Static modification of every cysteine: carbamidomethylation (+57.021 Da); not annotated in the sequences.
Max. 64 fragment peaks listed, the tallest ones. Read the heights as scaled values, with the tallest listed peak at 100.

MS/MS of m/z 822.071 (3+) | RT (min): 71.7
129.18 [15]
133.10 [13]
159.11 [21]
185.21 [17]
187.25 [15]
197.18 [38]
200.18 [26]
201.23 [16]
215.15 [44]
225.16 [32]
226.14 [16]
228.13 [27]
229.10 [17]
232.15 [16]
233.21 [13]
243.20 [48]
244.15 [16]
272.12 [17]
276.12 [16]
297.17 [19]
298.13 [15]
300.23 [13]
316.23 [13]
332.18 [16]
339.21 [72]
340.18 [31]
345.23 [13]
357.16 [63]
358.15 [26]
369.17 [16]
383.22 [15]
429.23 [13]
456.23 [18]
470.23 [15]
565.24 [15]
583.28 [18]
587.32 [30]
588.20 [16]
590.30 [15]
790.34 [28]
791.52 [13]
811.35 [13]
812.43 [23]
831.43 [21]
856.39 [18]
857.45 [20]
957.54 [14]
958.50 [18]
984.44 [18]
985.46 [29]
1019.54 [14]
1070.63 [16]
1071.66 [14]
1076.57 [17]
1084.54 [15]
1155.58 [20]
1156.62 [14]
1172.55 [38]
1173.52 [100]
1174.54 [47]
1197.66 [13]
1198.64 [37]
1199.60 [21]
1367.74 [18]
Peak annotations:
129.18 y1-18
159.11 a2
187.25 b2
243.20 y2-17
470.23 b6-17
587.32 y6
831.43 y8
1172.55 y11-17
ID: VSN[+0.9840]GAGTMSVSLVADENPFAQGALK (0.15); or VSNGAGTMSVSLVADEN[+0.9840]PFAQGALK (0.10); or another sequence or form (0.75)

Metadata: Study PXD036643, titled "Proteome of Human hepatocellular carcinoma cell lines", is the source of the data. The biological source of the sample is Homo sapiens. The sample: run type: fraction series; strain: HCCLM3; material: cultured cells; health: hepatocellular carcinoma; medium: DMEM with 10% fetal bovine serum; extract: whole-cell lysate tryptic peptides, high-pH reversed-phase fractionated; fraction: 5. The peptides come from proteins digested with trypsin. Acquisition details: instrument Q Exactive HF, fragmentation HCD. The fragment scans are low resolution (about ±0.5 m/z).